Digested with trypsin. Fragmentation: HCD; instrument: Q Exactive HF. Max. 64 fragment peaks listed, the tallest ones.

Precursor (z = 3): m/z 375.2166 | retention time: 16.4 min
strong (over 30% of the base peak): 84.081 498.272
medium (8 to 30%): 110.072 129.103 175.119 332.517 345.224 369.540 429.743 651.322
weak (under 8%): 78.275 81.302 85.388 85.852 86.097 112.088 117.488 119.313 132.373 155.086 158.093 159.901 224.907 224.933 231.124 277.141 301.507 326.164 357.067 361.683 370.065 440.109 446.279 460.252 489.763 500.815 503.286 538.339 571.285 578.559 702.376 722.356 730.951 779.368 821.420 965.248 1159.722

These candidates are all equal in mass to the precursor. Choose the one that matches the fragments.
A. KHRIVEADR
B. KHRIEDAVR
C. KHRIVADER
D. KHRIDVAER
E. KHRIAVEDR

KHRIEDAVR, choice B. Matching b and y ions: 4 for A, 6 for B, 4 for C, 4 for D and 4 for E.

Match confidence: 0.99
Identified fragments:
  84.08 Imm-K-NH3
  86.10 Imm-L/I
  110.07 Imm-H
  112.09 Imm-R-NH3
  158.09 y1-NH3
  175.12 y1
  332.52 y8(3+)
  345.22 y3
  369.54 precursor-NH3(3+)
  429.74 y7(2+)
  460.25 y4
  489.76 y8-NH3(2+)
  498.27 y8(2+)
  571.29 y5-H2O
  702.38 y6